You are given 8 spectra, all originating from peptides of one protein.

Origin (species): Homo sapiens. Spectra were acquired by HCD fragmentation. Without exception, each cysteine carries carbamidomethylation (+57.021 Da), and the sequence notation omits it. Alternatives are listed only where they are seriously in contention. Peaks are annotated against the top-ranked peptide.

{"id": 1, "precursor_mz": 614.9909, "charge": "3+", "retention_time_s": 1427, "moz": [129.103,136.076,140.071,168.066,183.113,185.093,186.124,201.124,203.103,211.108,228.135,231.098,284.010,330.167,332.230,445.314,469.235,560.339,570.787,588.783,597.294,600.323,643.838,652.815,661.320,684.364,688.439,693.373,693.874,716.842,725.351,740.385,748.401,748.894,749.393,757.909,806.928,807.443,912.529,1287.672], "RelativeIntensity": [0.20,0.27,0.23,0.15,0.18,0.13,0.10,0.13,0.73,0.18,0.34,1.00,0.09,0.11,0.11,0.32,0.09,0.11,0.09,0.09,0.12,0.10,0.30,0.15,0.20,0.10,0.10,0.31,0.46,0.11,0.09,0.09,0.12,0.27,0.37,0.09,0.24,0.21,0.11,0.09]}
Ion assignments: {"y3": 332.230, "y4": 445.314, "y5": 560.339, "y6": 688.439, "y8": 912.529, "y11++": 600.323, "y12++": 643.838, "y13++": 693.373, "b2": 231.098, "b3": 330.167, "y1-H2O": 129.103, "y13-H2O++": 684.364, "y14-H2O++": 748.401, "y14-NH3++": 748.894, "a2": 203.103, "internal-GK": 186.124, "internal-VQ": 228.135, "y13++ M+1": 693.874, "y14-NH3++ M+1": 749.393}
Putative peptide: TEVQVSSAESHKDLGKK 0.99

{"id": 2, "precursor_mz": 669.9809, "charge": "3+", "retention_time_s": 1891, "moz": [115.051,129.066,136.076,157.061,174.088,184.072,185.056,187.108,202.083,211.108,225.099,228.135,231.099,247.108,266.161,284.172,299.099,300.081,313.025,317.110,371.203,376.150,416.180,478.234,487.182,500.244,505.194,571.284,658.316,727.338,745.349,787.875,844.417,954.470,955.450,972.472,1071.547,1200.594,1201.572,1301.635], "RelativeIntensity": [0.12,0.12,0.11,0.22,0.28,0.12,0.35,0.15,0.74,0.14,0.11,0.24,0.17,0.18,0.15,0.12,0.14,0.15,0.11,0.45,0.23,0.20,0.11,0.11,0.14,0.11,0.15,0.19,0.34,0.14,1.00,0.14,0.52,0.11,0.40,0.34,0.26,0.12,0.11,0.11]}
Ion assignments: {"y2": 284.172, "y3": 371.203, "y4": 500.244, "y5": 571.284, "y6": 658.316, "y7": 745.349, "y8": 844.417, "y9": 972.472, "y10": 1071.547, "y11": 1200.594, "y12": 1301.635, "b2": 202.083, "b3": 317.110, "b4": 416.180, "y2-H2O": 266.161, "y7-H2O": 727.338, "y9-H2O": 954.470, "y9-NH3": 955.450, "y14-H2O++": 787.875, "b2-H2O": 184.072, "b2-NH3": 185.056, "b3-H2O": 299.099, "b3-NH3": 300.081, "a2": 174.088, "internal-VS": 187.108, "internal-SH": 225.099, "internal-VQ": 228.135, "internal-TE": 231.099, "imm(Y)": 136.076}
Putative peptide: NSDVQYTEVQVSSAESHK 0.99

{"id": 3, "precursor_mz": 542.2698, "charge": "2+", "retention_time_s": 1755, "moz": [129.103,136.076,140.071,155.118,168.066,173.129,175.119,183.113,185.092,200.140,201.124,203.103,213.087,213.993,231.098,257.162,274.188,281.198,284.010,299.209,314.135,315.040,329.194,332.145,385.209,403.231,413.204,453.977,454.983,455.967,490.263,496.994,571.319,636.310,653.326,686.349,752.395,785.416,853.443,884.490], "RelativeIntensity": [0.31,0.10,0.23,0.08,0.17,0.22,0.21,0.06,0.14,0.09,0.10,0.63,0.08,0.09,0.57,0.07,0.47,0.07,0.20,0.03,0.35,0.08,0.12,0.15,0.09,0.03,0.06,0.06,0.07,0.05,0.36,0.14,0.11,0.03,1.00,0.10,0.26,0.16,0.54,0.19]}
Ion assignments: {"y1": 175.119, "y2": 274.188, "y3": 403.231, "y4": 490.263, "y5": 653.326, "y6": 752.395, "y7": 853.443, "b2": 231.098, "b3": 332.145, "y2-NH3": 257.162, "b2-H2O": 213.087, "b3-H2O": 314.135, "b4-H2O": 413.204, "a2": 203.103, "internal-TV-CO": 173.129, "internal-TV-H2O": 183.113, "internal-TV": 201.124, "imm(Y)": 136.076}
Putative peptide: TETVYSEVR 0.99

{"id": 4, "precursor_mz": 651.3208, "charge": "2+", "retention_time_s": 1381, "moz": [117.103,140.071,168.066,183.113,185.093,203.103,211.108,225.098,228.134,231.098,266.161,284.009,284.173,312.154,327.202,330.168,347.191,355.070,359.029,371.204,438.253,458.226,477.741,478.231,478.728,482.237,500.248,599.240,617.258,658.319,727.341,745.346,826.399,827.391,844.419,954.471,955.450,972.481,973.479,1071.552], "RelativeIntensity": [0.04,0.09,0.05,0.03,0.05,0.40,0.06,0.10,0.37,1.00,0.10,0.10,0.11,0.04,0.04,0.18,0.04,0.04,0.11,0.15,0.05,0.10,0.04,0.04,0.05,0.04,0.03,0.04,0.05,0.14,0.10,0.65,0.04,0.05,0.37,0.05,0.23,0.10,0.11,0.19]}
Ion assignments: {"y2": 284.173, "y3": 371.204, "y4": 500.248, "y6": 658.319, "y7": 745.346, "y8": 844.419, "y9": 972.481, "y10": 1071.552, "b2": 231.098, "b3": 330.168, "b4": 458.226, "y2-H2O": 266.161, "y4-H2O": 482.237, "y7-H2O": 727.341, "y8-H2O": 826.399, "y8-NH3": 827.391, "y9-H2O": 954.471, "y9-NH3": 955.450, "y9-H2O++": 477.741, "y9-NH3++": 478.231, "b3-H2O": 312.154, "a2": 203.103, "internal-SH": 225.098, "internal-VQ": 228.134, "internal-VQV": 327.202, "y9 M+1": 973.479}
Putative peptide: TEVQVSSAESHK 0.99

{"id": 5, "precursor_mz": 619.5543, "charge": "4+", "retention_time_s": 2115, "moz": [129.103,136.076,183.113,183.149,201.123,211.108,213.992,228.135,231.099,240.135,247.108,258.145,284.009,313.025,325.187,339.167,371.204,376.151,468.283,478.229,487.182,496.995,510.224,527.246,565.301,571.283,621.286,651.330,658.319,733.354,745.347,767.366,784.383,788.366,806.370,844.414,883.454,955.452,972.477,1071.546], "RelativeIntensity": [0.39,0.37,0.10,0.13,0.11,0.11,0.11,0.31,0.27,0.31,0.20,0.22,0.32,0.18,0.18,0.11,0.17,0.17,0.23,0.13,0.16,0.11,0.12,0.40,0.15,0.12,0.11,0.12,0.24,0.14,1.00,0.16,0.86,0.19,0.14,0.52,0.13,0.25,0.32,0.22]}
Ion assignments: {"y3": 371.204, "y5": 571.283, "y6": 658.319, "y7": 745.347, "y8": 844.414, "y9": 972.477, "y10": 1071.546, "y12++": 651.330, "b2": 258.145, "b4": 468.283, "b7": 784.383, "b8": 883.454, "y1-H2O": 129.103, "y9-NH3": 955.452, "y9-NH3++": 478.229, "y14-NH3++": 788.366, "b2-H2O": 240.135, "b5-NH3": 565.301, "b7-NH3": 767.366, "internal-LN": 228.135, "internal-TE": 231.099, "internal-PLN": 325.187, "internal-PLNSD": 527.246, "imm(Y)": 136.076}
Putative peptide: KEPLNSDVQYTEVQVSSAESHK 0.99

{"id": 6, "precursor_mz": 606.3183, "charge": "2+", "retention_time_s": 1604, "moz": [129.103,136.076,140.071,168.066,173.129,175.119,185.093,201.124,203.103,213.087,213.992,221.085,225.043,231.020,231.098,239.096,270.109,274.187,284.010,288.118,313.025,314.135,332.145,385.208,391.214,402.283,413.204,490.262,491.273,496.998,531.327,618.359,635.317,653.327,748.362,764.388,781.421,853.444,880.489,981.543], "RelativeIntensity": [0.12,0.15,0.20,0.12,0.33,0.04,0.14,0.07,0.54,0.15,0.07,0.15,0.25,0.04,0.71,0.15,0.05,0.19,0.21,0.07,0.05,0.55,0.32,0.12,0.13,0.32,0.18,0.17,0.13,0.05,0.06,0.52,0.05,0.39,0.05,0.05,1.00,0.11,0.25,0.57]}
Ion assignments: {"y3": 402.283, "y4": 531.327, "y5": 618.359, "y6": 781.421, "y6++": 391.214, "y7": 880.489, "y8": 981.543, "y8++": 491.273, "b2": 231.098, "b3": 332.145, "y1-H2O": 129.103, "y6-NH3": 764.388, "b2-H2O": 213.087, "b3-H2O": 314.135, "b4-H2O": 413.204, "a2": 203.103, "internal-TV-CO": 173.129, "internal-TV": 201.124, "imm(Y)": 136.076}
Putative peptide: TETVYSEVRK 0.99

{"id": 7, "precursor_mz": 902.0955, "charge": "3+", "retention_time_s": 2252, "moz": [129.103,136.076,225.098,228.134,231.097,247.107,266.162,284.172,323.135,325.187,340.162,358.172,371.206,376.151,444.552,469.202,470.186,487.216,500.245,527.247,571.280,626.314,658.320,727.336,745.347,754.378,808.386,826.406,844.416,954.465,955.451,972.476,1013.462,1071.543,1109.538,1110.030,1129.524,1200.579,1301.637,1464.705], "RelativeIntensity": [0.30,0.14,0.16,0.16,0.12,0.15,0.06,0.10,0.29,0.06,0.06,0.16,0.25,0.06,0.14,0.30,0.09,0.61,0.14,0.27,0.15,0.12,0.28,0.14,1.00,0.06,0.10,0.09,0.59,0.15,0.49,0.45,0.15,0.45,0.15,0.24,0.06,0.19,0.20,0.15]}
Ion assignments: {"y2": 284.172, "y3": 371.206, "y4": 500.245, "y5": 571.280, "y6": 658.320, "y7": 745.347, "y8": 844.416, "y9": 972.476, "y10": 1071.543, "y11": 1200.579, "y12": 1301.637, "y13": 1464.705, "y20++": 1109.538, "b3": 358.172, "b4": 487.216, "b9": 1013.462, "y1-H2O": 129.103, "y2-H2O": 266.162, "y7-H2O": 727.336, "y8-H2O": 826.406, "y9-H2O": 954.465, "y9-NH3": 955.451, "b3-H2O": 340.162, "b4-H2O": 469.202, "b4-NH3": 470.186, "internal-SH": 225.098, "internal-LN": 228.134, "internal-TE": 231.097, "internal-PLN": 325.187, "internal-PLNSD": 527.247, "internal-PLNSDV": 626.314, "imm(Y)": 136.076, "y20++ M+1": 1110.030}
Putative peptide: DNKEPLNSDVQYTEVQVSSAESHK 0.99

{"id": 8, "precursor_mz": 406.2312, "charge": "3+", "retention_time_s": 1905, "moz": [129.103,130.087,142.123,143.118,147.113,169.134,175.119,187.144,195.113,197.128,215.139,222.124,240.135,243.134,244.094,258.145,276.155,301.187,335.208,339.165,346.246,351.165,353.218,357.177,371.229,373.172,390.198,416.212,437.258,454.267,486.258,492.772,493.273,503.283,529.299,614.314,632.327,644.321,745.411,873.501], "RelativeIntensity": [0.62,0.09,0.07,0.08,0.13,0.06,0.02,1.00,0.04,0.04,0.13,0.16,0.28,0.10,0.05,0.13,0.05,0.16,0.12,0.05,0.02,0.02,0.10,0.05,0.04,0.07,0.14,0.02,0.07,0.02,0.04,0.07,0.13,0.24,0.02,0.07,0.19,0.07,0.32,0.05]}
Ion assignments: {"y1": 147.113, "y2": 276.155, "y3": 390.198, "y4": 503.283, "y5": 632.327, "y6": 745.411, "y7": 873.501, "y7++": 437.258, "b2": 215.139, "y1-H2O": 129.103, "y1-NH3": 130.087, "y2-H2O": 258.145, "y3-NH3": 373.172, "y4-NH3": 486.258, "y5-H2O": 614.314, "y8-H2O++": 492.772, "b2-H2O": 197.128, "b4-H2O": 454.267, "a2": 187.144, "internal-IE": 243.134, "internal-NE": 244.094, "internal-ELN-H2O": 339.165, "internal-IEK-H2O": 353.218, "internal-ELN": 357.177, "internal-IEK": 371.229}
Putative peptide: TIEKLELNEK 0.99

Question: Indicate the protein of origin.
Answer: Platelet endothelial cell adhesion molecule (PECAM1, P16284).

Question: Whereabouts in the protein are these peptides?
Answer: TIEKLELNEK (164-173), DNKEPLNSDVQYTEVQVSSAESHK (679-702), KEPLNSDVQYTEVQVSSAESHK (681-702), NSDVQYTEVQVSSAESHK (685-702), TEVQVSSAESHK (691-702), TEVQVSSAESHKDLGKK (691-707), TETVYSEVR (709-717), TETVYSEVRK (709-718).

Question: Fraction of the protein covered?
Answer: The peptides cover 49 of the 738 residues, i.e. 7%.